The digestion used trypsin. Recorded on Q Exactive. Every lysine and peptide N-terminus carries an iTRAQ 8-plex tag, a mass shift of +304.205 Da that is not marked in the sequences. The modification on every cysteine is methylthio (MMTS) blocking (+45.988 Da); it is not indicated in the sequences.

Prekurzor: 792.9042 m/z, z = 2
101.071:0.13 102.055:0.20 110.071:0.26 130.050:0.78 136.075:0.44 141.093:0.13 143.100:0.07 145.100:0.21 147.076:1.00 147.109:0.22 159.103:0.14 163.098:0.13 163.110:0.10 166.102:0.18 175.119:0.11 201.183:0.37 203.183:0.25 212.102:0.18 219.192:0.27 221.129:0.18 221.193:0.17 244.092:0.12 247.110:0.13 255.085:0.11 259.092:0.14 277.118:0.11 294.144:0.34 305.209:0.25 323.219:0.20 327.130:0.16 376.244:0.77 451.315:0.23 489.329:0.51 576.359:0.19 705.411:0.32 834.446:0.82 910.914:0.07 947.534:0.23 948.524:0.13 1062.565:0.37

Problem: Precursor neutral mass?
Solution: The m/z less the proton mass (1.00728), all multiplied by 2, is 1583.794 Da.

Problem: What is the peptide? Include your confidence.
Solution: AISEELDQTFQ [99%]

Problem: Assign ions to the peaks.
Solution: 147.076 y1; 294.144 y2; 376.244 b1; 489.329 b2; 576.359 b3; 705.411 b4; 834.446 b5; 947.534 b6; 1062.565 b7; 130.050 y1-NH3; 277.118 y2-NH3; 244.092 int. DQ; 259.092 int. EE; 101.071 Imm-Q; 102.055 Imm-E

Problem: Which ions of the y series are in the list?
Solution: y1 and y2.

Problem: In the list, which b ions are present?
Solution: b1, b2, b3, b4, b5, b6 and b7.

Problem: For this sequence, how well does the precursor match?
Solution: The m/z calculates to 792.9066, so the error is -3.0 ppm.